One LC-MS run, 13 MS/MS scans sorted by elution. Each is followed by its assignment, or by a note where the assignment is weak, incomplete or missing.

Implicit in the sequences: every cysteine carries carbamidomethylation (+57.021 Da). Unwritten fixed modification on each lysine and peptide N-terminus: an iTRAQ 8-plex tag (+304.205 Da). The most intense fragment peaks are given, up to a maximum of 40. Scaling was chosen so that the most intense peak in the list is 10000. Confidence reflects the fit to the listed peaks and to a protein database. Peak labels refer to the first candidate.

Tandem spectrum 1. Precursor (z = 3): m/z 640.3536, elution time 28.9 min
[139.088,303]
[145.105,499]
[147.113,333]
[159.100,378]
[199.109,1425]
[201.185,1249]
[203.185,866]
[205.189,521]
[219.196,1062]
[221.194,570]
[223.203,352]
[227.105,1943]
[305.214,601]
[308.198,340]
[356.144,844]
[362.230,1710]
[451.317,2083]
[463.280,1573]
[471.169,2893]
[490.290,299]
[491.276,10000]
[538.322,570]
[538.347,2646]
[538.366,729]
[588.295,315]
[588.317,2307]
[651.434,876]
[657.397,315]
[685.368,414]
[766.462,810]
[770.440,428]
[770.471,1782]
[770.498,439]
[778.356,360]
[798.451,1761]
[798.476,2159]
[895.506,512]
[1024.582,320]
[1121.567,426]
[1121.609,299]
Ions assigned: {"y1 +K": 451.32, "y2 +S": 538.35, "y3 +L": 651.43, "y4 +D": 766.46, "y7 +PEE": 1121.61, "b1 +G": 362.23, "b2 +E": 491.28, "b5 +PPL": 798.48, "b6 +P": 895.51, "a2": 463.28, "a5": 770.47, "internal EP-CO": 199.11, "internal EP": 227.11, "internal PPL": 308.20, "internal PEE": 356.14, "internal PEED": 471.17, "whole tag": 305.21}
Top hit: GEPPLPEEDLSK
How sure: very high, 99%
Molecular formula: C71[13C]14H139N19[15N]2O28
Mass error: -6.2 ppm

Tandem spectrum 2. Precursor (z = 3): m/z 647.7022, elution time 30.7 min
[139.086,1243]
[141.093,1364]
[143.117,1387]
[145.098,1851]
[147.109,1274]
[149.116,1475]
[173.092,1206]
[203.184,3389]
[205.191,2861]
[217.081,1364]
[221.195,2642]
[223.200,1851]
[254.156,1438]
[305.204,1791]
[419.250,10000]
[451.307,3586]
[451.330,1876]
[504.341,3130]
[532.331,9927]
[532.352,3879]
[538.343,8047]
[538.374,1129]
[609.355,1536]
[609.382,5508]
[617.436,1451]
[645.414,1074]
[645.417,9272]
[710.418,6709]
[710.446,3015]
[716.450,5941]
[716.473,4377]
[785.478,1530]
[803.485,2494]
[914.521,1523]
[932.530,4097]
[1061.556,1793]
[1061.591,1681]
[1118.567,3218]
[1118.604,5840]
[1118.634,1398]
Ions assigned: {"y1 +K": 451.31, "y2 +S": 538.34, "y3 +A": 609.38, "y4 +T": 710.45, "b1 +N": 419.25, "b2 +L": 532.33, "b3 +L": 645.42, "b4 +A": 716.45, "b5 +S": 803.49, "b6 +E": 932.53, "b7 +E": 1061.59, "b8 +G": 1118.60, "b5-H2O": 785.48, "b6-H2O": 914.52, "a2": 504.34, "a3": 617.44, "internal TA": 173.09, "internal SE": 217.08}
Top hit: NLLASEEGITASK
How sure: very high, 99%
Molecular formula: C70[13C]14H145N21[15N]2O28
Mass error: -9.9 ppm

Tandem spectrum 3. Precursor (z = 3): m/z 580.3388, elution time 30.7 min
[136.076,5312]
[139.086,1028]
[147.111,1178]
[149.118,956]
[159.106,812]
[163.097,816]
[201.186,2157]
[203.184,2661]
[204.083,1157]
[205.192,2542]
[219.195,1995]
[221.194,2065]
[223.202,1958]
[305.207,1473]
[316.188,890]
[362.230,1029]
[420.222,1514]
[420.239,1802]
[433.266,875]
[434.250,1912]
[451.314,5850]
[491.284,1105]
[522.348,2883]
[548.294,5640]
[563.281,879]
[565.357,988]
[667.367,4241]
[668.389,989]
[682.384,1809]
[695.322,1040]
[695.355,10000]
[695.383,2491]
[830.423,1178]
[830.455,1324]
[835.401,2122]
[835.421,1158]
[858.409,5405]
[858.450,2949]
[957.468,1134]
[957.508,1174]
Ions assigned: {"y1 +K": 451.31, "y2 +N": 565.36, "b1 +E": 434.25, "b5": 835.40}
Top hit: EEASNILLNK
How sure: high, 90%
Molecular formula: C62[13C]14H131N19[15N]2O24
Mass error: -8.1 ppm

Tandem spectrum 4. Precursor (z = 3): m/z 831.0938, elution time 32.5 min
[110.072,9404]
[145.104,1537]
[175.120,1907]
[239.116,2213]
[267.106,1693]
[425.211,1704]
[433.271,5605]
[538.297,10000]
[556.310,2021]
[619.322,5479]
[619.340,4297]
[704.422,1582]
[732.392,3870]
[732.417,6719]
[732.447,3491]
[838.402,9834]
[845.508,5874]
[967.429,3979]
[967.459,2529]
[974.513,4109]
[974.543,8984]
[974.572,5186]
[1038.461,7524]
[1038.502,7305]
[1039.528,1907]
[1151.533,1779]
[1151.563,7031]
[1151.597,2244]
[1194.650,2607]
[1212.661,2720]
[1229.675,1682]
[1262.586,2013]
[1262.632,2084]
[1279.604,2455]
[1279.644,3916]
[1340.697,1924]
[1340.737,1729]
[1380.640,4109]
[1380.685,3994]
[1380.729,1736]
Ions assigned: {"y1 +R": 175.12, "y3 +YS": 425.21, "y4 +L": 538.30, "y7 +GQD": 838.40, "y8 +E": 967.46, "y9 +A": 1038.50, "y10 +L": 1151.56, "y11 +Q": 1279.64, "y12 +T": 1380.69, "b1 +Q": 433.27, "b3 +GE": 619.34, "b4 +L": 732.42, "b5 +L": 845.51, "b6 +E": 974.54, "b7^2+ +H": 556.31, "b8 +T": 1212.66, "b9 +Q": 1340.70, "y11-NH3": 1262.59, "b8-H2O": 1194.65, "a4": 704.42, "internal HT": 239.12, "imm(H)": 110.07}
Top hit: QGELLEHTQLAEGQDLYSR
How sure: very high, 99%
Molecular formula: C100[13C]7H171N30[15N]O37
Mass error: -2.5 ppm

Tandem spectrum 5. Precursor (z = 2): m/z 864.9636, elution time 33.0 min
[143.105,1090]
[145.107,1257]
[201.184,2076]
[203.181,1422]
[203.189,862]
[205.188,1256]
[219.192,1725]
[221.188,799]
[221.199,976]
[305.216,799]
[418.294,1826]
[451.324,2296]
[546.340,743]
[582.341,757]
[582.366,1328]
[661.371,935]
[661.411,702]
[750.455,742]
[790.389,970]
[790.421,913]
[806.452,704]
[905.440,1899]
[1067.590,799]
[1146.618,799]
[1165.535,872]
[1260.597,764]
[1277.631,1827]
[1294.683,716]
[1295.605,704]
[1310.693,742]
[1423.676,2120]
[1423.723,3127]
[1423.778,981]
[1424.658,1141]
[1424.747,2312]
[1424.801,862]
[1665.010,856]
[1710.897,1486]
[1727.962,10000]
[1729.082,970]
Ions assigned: {"y1 +K": 451.32, "y8": 1310.69, "b4": 790.42, "b5 +D": 905.44, "b7 +EM": 1165.54, "b8-H2O": 1260.60}
Top hit: NEEIDEMLK
How sure: high, 90%
Molecular formula: C60[13C]14H125N17[15N]2O25S
Mass error: -5.7 ppm

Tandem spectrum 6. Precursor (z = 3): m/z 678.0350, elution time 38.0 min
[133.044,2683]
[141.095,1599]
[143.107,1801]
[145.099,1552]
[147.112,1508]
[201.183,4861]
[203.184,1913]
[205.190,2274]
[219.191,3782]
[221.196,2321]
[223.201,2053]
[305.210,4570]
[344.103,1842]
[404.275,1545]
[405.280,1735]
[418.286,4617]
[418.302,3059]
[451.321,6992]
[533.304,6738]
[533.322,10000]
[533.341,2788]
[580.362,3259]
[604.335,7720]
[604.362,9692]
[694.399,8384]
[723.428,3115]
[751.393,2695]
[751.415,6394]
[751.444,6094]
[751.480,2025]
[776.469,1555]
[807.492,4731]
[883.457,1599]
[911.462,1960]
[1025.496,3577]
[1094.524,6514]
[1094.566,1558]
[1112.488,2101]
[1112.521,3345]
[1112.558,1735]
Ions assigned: {"y1 +K": 451.32, "y2 +E": 580.36, "y3 +N": 694.40, "y4 +I": 807.49, "b1 +I": 418.30, "b2 +D": 533.32, "b3 +A": 604.36, "b4 +F": 751.42, "b5 +C": 911.46, "b7 +GG": 1025.50, "b8 +S": 1112.52, "b8-H2O": 1094.52, "imm(C(cam))": 133.04}
Top hit: IDAFCGGSIINEK
How sure: very high, 99%
Molecular formula: C75[13C]14H146N22[15N]2O27S
Mass error: -4.4 ppm

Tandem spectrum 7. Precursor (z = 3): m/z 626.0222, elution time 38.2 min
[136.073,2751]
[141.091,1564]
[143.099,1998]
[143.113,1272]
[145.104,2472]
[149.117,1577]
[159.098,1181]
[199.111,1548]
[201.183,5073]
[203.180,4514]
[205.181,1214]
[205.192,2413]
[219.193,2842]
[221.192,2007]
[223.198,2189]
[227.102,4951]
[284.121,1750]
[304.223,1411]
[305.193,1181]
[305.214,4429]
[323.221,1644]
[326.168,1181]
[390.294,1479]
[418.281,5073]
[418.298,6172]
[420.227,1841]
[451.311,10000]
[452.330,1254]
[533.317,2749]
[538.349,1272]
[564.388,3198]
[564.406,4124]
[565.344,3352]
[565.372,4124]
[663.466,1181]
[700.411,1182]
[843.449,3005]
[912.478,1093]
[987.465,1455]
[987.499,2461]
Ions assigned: {"y1 +K": 451.31, "y2 +I": 564.41, "y3 +V": 663.47, "b1 +I": 418.30, "b2 +F": 565.37, "b4 +YD": 843.45, "b6 +SG": 987.50, "b5-H2O": 912.48, "a1": 390.29, "internal GPE": 284.12, "internal PEV": 326.17, "imm(Y)": 136.07}
Top hit: IFYDSGPEVIK
How sure: very high, 99%
Molecular formula: C74[13C]14H138N18[15N]2O24
Mass error: -8.3 ppm

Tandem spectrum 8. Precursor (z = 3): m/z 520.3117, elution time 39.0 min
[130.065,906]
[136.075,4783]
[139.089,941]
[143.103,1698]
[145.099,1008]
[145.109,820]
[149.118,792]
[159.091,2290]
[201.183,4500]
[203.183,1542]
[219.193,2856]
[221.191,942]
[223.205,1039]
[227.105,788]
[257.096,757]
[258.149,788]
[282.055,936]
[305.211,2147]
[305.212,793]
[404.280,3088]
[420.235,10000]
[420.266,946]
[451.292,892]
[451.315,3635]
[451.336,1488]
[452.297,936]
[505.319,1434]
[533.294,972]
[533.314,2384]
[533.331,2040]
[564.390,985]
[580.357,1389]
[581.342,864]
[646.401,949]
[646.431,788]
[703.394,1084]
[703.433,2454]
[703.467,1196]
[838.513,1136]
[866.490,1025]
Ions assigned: {"y1 +K": 451.32, "y2 +E": 580.36, "b1 +D": 420.24, "b2 +L": 533.33, "b3 +I": 646.40, "b4 +G": 703.43, "b5 +Y": 866.49, "y4-H2O": 838.51, "a2": 505.32, "imm(Y)": 136.08, "whole tag": 305.21}
Top hit: DLIGYLEK
How sure: very high, 99%
Molecular formula: C58[13C]14H119N15[15N]2O20
Mass error: -6.1 ppm

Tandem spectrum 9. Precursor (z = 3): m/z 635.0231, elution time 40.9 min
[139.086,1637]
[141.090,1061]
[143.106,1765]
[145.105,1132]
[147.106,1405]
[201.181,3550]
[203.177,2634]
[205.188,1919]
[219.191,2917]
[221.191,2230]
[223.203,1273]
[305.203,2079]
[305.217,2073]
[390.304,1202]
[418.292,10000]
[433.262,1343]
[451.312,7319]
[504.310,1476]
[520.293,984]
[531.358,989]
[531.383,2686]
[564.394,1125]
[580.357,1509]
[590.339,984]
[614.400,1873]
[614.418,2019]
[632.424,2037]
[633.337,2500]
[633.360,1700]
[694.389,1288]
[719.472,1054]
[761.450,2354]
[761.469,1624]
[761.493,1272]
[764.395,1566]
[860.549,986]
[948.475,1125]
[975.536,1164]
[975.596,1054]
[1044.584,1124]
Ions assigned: {"y1 +K": 451.31, "y2 +E": 580.36, "y3 +N": 694.39, "b1 +L": 418.29, "b2 +L": 531.38, "b3 +T": 632.42, "b4 +E": 761.47, "b5 +V": 860.55, "b3-H2O": 614.42, "b7-H2O": 1044.58, "a1": 390.30}
Top hit: LLTEVDSFNEK
How sure: very high, 99%
Molecular formula: C71[13C]14H139N19[15N]2O27
Mass error: -4.5 ppm

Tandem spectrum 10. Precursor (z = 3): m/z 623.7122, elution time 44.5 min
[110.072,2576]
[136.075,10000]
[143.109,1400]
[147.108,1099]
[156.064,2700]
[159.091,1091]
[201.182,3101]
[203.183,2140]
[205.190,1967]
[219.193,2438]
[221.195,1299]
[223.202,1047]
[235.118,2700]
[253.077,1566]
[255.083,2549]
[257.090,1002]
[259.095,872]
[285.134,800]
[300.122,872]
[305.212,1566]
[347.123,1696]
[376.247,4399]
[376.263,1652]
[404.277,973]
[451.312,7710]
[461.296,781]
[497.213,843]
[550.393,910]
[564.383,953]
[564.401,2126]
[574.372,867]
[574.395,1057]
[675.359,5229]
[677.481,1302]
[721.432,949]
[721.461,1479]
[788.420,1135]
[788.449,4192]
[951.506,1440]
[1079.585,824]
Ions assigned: {"y1 +K": 451.31, "y2 +L": 564.40, "y3 +I": 677.48, "b1 +A": 376.25, "b4 +PSD": 675.36, "b5 +L": 788.45, "b6 +Y": 951.51, "b7 +Q": 1079.59, "imm(Y)": 136.08, "whole tag": 305.21}
Top hit: APSDLYQIILK
How sure: very high, 99%
Molecular formula: C73[13C]14H145N19[15N]2O23
Mass error: -4.5 ppm

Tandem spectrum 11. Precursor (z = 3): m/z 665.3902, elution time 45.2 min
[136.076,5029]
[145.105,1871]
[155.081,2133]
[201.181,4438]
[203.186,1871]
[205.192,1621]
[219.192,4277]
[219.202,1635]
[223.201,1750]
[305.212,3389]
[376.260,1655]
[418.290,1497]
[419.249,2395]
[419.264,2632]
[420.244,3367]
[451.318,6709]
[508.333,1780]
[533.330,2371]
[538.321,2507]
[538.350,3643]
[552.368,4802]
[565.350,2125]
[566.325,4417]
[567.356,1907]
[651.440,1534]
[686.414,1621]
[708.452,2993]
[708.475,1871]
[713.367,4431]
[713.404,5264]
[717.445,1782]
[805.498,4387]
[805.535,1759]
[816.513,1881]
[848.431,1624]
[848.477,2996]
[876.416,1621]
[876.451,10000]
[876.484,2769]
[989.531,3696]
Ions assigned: {"y1 +K": 451.32, "y2 +T": 552.37, "y3 +V": 651.44, "y4 +G": 708.45, "y5 +P": 805.50, "b1 +N": 419.25, "b2 +F": 566.33, "b3 +F": 713.40, "b4 +Y": 876.45, "b5 +I": 989.53, "a2": 538.32, "internal PG": 155.08, "imm(Y)": 136.08, "whole tag": 305.21}
Top hit: NFFYIISPGVTK
How sure: very high, 99%
Molecular formula: C82[13C]14H148N20[15N]2O23
Mass error: -0.5 ppm

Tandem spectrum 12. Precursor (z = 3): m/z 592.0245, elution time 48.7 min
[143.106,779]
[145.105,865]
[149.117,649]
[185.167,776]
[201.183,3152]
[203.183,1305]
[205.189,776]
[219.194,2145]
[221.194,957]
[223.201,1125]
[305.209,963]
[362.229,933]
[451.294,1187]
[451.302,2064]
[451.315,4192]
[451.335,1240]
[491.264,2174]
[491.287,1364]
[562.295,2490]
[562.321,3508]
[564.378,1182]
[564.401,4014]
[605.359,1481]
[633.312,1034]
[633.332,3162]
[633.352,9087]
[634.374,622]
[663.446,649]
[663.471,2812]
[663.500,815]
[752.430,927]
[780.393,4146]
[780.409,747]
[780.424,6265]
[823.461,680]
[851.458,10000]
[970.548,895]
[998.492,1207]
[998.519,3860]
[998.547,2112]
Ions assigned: {"y1 +K": 451.32, "y2 +L": 564.40, "y3 +V": 663.47, "b1 +G": 362.23, "b3 +EA": 562.32, "b4 +A": 633.35, "b5 +F": 780.42, "b6 +A": 851.46, "b7 +F": 998.52, "a4": 605.36, "a5": 752.43, "a6": 823.46}
Top hit: GEAAFAFIVLK
How sure: very high, 99%
Molecular formula: C71[13C]14H136N18[15N]2O20
Mass error: -7.5 ppm

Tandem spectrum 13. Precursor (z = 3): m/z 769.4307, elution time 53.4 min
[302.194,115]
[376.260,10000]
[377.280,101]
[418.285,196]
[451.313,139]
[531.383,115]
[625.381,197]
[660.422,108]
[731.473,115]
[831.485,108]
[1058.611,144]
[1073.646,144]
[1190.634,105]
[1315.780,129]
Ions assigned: {"y5^2+": 302.19, "b5": 831.49, "b8 +VGA": 1058.61}
Top hit: VLNEAVGALMYHTITLTR
How sure: low, 60%

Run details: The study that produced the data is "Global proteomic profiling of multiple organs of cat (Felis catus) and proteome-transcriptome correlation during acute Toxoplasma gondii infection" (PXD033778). This one is from Felis catus. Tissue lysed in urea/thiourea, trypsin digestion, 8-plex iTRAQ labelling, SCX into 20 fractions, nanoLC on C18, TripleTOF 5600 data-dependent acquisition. Conditions of this sample: time: 7 days post-infection. Proteolysis: trypsin. Analysis was carried out on TripleTOF 5600.